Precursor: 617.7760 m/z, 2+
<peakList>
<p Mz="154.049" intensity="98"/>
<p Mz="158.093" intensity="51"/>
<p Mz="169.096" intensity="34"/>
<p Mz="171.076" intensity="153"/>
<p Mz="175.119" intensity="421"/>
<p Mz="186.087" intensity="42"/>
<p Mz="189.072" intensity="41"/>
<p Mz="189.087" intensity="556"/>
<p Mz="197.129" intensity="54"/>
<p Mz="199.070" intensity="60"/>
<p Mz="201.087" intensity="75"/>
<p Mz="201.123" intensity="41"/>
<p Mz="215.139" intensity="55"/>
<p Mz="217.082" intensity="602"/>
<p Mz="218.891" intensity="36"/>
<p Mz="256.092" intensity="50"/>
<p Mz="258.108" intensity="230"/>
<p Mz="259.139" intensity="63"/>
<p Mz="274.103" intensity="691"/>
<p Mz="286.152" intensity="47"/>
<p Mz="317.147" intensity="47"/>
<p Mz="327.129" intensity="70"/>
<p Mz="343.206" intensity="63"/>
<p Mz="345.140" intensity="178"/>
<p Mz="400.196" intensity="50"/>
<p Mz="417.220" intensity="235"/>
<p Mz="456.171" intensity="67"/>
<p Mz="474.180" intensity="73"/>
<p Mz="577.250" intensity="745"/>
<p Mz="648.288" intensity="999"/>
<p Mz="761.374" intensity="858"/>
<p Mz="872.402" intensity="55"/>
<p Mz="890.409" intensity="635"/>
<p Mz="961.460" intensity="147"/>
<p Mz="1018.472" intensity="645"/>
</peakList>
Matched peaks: 175.119 y1; 417.220 y4; 577.250 y5; 648.288 y6; 761.374 y7; 890.409 y8; 961.460 y9; 1018.472 y10; 217.082 b2; 274.103 b3; 345.140 b4; 474.180 b5; 158.093 y1-NH3; 286.152 y2-NH3; 400.196 y4-NH3; 872.402 y8-H2O; 199.070 b2-H2O; 256.092 b3-H2O; 327.129 b4-H2O; 456.171 b5-H2O; 189.087 a2; 317.147 a4; 186.087 internal GQ; 201.087 internal AE; 258.108 internal EGA
Proposed peptides:
* SEGAELAC[Carbamidomethyl]GGQR 99%
Molecular formula: C47H79N17O20S
Monoisotopic mass: 1233.5408 Da
Mass error: -2.7 ppm
Share of listed intensity explained: 92%
Bond coverage: 8 of 11
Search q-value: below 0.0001
Source protein: Aldehyde dehydrogenase family protein (SPO3191, Q5LNL2)
Location: 342-353
Taxon: Ruegeria pomeroyi
Residues the ladder does not order: S1-E2, G9-Q11

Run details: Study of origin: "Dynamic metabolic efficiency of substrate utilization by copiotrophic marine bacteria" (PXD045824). Organisms in this study: Alteromonas macleodii and Ruegeria pomeroyi DSS-3. Recorded for this sample: strain: DSS-3; material: cells; medium: acetate. Proteolytic enzyme: trypsin. Instrument: Orbitrap Fusion.